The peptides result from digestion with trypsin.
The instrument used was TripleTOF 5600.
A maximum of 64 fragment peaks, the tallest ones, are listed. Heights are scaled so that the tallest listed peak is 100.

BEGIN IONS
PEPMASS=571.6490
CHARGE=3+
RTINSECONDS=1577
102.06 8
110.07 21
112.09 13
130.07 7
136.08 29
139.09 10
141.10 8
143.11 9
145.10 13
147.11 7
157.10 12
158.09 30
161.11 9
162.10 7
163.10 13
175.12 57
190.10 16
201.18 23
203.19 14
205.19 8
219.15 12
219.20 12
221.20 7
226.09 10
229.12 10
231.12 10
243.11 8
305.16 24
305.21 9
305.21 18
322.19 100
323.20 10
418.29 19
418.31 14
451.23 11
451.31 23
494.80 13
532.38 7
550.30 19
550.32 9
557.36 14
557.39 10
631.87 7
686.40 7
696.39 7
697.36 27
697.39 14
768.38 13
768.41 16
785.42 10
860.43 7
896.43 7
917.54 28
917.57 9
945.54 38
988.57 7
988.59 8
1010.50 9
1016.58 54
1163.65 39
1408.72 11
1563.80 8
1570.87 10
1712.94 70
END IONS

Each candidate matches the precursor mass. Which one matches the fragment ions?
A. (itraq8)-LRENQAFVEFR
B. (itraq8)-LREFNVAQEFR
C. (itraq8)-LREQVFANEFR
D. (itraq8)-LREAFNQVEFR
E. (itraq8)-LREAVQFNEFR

The answer is A, (itraq8)-LRENQAFVEFR.

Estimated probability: 99%
Peak assignments: {"102.06": "E immonium", "112.09": "R-17 immonium", "158.09": "y1-17", "175.12": "y1", "305.16": "y2-17", "305.21": "intact tag", "322.19": "y2", "418.29": "b1", "451.23": "y3", "550.30": "y4", "631.87": "b8^2", "696.39": "b9^2", "697.36": "y5", "768.41": "y6", "945.54": "b5", "1010.50": "y8", "1016.58": "b6", "1163.65": "b7", "1712.94": "precursor"}